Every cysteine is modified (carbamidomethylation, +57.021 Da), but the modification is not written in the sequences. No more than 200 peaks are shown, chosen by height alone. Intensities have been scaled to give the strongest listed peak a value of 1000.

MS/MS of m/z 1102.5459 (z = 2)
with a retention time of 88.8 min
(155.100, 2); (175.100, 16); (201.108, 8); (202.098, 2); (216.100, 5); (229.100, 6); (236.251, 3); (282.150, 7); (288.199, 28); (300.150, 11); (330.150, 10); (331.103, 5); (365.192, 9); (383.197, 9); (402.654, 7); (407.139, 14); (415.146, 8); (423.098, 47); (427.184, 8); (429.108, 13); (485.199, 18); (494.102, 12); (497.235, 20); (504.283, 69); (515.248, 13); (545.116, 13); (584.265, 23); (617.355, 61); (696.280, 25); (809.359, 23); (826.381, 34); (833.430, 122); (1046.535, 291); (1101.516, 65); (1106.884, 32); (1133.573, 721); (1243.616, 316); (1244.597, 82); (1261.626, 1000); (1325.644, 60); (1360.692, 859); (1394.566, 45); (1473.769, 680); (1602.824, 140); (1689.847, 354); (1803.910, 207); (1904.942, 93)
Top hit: EVATNSELVQSGK(fo)SEISELR (90%)
Formula: C91H154N26O37
Calculated mass: 2203.0968 Da
Error: -8.9 ppm
Explained intensity: 92%
Cleavages seen: 13 of 19
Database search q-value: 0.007
Observed mass: 2203.077 Da
Annotation: 288.20 y2, 300.15 b3, 497.24 b5-H2O, 504.28 y4, 515.25 b5, 584.27 b6-H2O, 617.36 y5, 826.38 b8-H2O, 833.43 y7, 1046.54 y9, 1133.57 y10, 1243.62 y11-H2O, 1244.60 y11-NH3, 1261.63 y11, 1360.69 y12, 1473.77 y13, 1602.82 y14, 1689.85 y15, 1803.91 y16, 1904.94 y17

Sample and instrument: Sample organism: Homo sapiens. Recorded for this sample: material: skin tissue, formalin-fixed paraffin-embedded, laser-capture microdissected; clinical group: cutaneous squamous cell carcinoma tumor. Protease: trypsin. Data acquired on LTQ Orbitrap.